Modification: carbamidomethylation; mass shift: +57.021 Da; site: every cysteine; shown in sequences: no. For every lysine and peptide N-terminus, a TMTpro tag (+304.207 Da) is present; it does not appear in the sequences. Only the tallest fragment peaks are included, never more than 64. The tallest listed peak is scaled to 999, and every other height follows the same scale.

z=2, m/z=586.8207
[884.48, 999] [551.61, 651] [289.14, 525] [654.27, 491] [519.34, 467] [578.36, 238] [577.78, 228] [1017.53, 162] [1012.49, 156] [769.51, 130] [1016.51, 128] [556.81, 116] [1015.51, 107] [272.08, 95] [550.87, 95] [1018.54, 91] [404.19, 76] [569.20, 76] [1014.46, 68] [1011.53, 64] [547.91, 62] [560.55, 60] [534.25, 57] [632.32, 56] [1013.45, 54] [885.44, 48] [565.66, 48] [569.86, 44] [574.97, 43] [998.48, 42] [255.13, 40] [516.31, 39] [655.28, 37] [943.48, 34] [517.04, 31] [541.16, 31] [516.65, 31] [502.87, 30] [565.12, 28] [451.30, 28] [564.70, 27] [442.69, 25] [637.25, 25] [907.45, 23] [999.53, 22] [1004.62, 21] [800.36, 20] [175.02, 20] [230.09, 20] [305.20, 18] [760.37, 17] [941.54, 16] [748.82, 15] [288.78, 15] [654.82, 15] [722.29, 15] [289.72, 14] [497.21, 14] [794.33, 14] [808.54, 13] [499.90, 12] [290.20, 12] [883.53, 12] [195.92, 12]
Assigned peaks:
* 884.48 = b5
* 289.14 = y2
* 654.27 = y5
* 519.34 = b2
* 577.78 = p-H2O++
* 769.51 = b4 or y6
* 272.08 = y2-NH3
* 632.32 = b3
* 885.44 = b5 M+1
* 998.48 = b6
* 541.16 = y4
* 637.25 = y5-NH3
* 999.53 = b6 M+1
* 175.02 = y1
Candidate: VDIHDNR (almost certain)
Modifications: only the fixed ones
Chemical formula: C43[13C]7H82N14[15N]2O16
Theoretical neutral mass: 1171.6270 Da
Error: -0.2 ppm
Bond coverage: 4 of 6
Species: Streptomyces formicae
Order not shown by the fragments: V1-D2, H4-D5

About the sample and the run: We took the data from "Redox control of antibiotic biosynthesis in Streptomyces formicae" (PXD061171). Source species: Streptomyces formicae. Recorded for this sample: material: whole-cell biomass; medium: SFM agar; time: 5 days growth. Protease: trypsin. The fragmentation method was CID, and the measurements were made on Orbitrap Eclipse. The fragment scans are low resolution (about ±0.5 m/z).